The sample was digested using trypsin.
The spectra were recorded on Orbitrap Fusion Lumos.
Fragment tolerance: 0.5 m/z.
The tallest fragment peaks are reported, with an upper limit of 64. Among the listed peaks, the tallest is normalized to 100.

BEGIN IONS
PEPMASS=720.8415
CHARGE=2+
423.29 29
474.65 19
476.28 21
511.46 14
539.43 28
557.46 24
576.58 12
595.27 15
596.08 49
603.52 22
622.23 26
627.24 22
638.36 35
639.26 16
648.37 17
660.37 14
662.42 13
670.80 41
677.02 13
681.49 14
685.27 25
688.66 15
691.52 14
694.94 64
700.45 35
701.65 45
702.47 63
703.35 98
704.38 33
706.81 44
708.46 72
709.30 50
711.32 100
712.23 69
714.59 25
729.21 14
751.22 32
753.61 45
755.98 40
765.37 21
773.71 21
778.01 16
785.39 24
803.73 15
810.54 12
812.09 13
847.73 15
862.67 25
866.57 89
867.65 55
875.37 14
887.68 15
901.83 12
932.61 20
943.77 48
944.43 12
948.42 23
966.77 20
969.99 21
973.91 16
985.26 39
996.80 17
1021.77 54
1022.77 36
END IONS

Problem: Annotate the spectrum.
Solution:
476.28,b4
557.46,b5-H2O
638.36,y6
639.26,y6 13C
688.66,b6
753.61,y7
866.57,y8
867.65,y8 13C

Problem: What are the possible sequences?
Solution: STWTVLDGFDGSR
Probability: 98%

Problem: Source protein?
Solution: Rhodanese domain-containing protein (SELMODRAFT_445878, D8SM14), residues 345 to 357; it is shared, with other genes numbering 1.

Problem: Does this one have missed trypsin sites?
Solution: Missed sites: 0.

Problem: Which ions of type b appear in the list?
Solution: b4 and b6.

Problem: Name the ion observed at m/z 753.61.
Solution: For m/z 753.61, the assignment is y7: the last 7 residues (DGFDGSR), charge 1+.